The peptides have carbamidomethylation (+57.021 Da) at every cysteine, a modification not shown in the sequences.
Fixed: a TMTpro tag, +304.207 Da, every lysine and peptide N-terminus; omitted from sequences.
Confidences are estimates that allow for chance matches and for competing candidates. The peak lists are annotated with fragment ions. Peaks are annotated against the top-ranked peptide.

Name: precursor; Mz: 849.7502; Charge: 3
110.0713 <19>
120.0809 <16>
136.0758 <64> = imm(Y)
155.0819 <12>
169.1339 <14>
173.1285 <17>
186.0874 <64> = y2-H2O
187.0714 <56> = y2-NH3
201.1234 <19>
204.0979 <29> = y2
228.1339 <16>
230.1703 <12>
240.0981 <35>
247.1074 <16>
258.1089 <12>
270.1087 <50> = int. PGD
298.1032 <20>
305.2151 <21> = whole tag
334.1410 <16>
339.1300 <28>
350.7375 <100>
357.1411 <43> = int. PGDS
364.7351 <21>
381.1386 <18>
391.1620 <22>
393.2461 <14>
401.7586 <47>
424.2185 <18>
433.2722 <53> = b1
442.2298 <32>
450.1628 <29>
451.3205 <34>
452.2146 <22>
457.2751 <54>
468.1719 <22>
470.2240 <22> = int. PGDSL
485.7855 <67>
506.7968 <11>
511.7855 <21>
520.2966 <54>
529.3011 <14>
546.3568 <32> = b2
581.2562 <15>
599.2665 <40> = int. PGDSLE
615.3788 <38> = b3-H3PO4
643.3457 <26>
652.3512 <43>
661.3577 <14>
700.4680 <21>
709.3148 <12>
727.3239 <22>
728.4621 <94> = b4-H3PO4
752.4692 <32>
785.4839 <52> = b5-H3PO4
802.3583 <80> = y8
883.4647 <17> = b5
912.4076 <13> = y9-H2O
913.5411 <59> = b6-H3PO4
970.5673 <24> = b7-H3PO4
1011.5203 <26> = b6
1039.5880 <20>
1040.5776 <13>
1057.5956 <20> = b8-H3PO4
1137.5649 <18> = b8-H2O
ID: QLS(ph)LGQGSYTVVQPGDSLEQG
Match probability: 99%
Chemical formula: C100[13C]7H173N26[15N]2O41P
Error: +2.4 ppm
Bonds covered: 6 of 20
Taxon: Homo sapiens

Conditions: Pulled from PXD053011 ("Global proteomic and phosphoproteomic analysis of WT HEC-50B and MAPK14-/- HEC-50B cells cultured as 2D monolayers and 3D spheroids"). Sample species: Homo sapiens. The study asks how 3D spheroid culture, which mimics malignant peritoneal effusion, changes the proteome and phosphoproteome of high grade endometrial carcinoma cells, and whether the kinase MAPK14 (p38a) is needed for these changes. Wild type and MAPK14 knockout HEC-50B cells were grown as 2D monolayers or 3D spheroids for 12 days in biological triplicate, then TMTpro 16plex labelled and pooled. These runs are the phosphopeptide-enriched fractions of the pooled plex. Conditions of this sample: strain: HEC-50B; material: cells; time: 12 days culture; extract: phosphopeptides (Fe-NTA enrichment); mixed conditions: wild type and MAPK14 knockout, 2D monolayer and 3D spheroid; fraction: 1. enzyme=trypsin. MS/MS on Orbitrap Exploris 480, fragmentation by HCD.